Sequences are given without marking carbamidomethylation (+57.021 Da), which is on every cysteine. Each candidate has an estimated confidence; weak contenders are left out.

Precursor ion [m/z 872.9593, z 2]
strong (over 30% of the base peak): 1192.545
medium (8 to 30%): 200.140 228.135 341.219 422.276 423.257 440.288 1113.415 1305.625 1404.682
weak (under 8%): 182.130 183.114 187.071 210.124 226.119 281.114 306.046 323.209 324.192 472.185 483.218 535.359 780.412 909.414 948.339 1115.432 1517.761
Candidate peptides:
1. QVIVLPWSAMTSEAGR | 0.90
Modified residues: none
Formula: C77H125N21O23S
Calculated monoisotopic mass: 1743.8978 Da
Precursor error: +3.6 ppm
Explained intensity: 81%
Bond coverage: 5 of 15
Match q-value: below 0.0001
Neutral mass: 1743.904 Da
Annotated peaks: y9 (909.414), y11 +PW (1192.545), y12 +L (1305.625), y13 +V (1404.682), y14 +I (1517.761), b2 +QV (228.135), b3 +I (341.219), b4 +V (440.288), b2-H2O (210.124), b3-H2O (323.209), b3-NH3 (324.192), b4-H2O (422.276), b4-NH3 (423.257), b5-H2O (535.359), a2 (200.140)

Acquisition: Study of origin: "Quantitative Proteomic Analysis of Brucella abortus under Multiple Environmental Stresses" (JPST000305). The sample was taken from Brucella abortus. Protease for the digest: trypsin. Measured on Q Exactive.